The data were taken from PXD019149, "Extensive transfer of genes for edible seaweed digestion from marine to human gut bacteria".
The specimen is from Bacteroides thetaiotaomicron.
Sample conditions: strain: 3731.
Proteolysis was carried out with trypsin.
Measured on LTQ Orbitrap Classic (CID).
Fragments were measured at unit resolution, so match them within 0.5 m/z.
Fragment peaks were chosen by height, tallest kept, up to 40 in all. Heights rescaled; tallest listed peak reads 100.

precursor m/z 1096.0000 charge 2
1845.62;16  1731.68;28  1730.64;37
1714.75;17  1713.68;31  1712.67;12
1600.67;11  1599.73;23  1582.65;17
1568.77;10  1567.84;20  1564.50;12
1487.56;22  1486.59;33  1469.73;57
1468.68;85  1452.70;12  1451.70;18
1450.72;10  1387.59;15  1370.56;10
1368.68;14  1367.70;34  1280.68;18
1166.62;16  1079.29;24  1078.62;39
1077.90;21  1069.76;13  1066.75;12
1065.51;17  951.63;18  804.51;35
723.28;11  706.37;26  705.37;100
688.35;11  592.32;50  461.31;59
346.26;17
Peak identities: 346.26 = y3 +GNR | 461.31 = y4 +N(+0.98) | 592.32 = y5 +M | 705.37 = y6 +L | 804.51 = y7 +V | 951.63 = y8 +F | 1065.51 = y9 +N | 1166.62 = y10 +T | 1280.68 = y11 +N | 1367.70 = y12 +S | 1468.68 = y13 +T | 1567.84 = y14 +V | 723.28 = b7 | 1387.59 = b13 | 1486.59 = b14 +V | 1599.73 = b15 +L | 1730.64 = b16 +M | 1845.62 = b17 +N(+0.98) | 688.35 = y6-NH3 | 1450.72 = y13-H2O | 1451.70 = y13-NH3 | 1370.56 = b13-NH3 | 1582.65 = b15-NH3 | 1712.67 = b16-H2O | 1368.68 = y12 13C | 1452.70 = y13-NH3 13C | 1469.73 = y13 13C | 1487.56 = b14 13C | 1568.77 = y14 13C | 1600.67 = b15 13C | 1731.68 = b16 13C
Suggested sequence: NGMSSFVTSNTNFVLMN(+0.98)GNR
Match confidence: highly likely, 85%
Runners-up: NGMSSFVTSNTNFVLMNGN(+0.98)R (less likely, 10%)
Precursor mass error: +0.9 ppm
Backbone bonds with an ion: 12 of 19
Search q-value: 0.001
Neutral mass: 2189.985 Da
Order not fixed by the main ion series: N1-F6, G18-R20